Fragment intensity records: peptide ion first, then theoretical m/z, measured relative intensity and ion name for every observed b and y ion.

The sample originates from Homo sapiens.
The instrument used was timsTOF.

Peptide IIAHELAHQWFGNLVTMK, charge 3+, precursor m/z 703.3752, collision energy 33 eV
227.175 707 b2
353.202 999 y6++
379.201 438 y3
435.271 595 b4
478.269 752 y4
507.280 606 b9++
548.286 483 y9++
564.314 112 b5
591.353 696 y5
702.365 539 b12++
705.396 292 y6
748.435 483 b7
762.418 483 y7
815.928 932 b14++
837.427 528 y14++
865.462 752 b15++
885.494 999 b8
905.956 460 y15++
909.486 999 y8
941.475 909 y16++
1013.553 707 b9
1095.566 674 y9
1199.632 595 b10
1223.624 370 y10

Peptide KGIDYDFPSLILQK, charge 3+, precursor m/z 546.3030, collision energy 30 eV
388.255 999 y3
414.235 344 b4
501.340 304 y4
614.424 291 y5
692.325 344 b6
701.456 417 y6
798.508 847 y7
839.393 251 b7
945.577 331 y8

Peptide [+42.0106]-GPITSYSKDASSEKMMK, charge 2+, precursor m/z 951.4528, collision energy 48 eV
498.256 416 b5
661.319 999 b6
753.363 670 y6
911.432 168 y8
991.473 449 b9
1241.586 221 y11
1404.650 275 y12

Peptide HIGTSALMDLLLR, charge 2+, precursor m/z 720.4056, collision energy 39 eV
251.150 873 b2
308.172 378 b3
401.287 831 y3
496.251 353 b5
514.371 470 y4
629.398 537 y5
680.373 453 b7
760.439 562 y6
873.523 579 y7
926.440 571 b9
944.560 479 y8
1031.592 378 y9
1132.639 361 y10
1189.661 999 y11
1302.745 327 y12

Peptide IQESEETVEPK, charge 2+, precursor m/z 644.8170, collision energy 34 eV
244.166 258 y2
371.193 999 b3
573.324 124 y5
702.367 917 y6
918.441 185 y8
1045.468 402 b9
1047.484 237 y9
1175.543 752 y10

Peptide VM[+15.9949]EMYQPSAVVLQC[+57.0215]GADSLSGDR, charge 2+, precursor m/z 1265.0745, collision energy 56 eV
376.154 786 b3
507.194 773 b4
547.283 999 y5
634.315 426 y6
670.258 693 b5
749.342 120 y7
798.316 533 b6
877.401 693 y9
1037.432 306 y10
1152.506 306 b10
1165.490 493 y11
1251.575 133 b11
1476.711 120 y14

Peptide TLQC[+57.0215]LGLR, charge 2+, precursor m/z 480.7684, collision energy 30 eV
288.203 428 y2
345.224 280 y3
458.309 595 y4
618.339 999 y5
746.398 446 y6
859.482 262 y7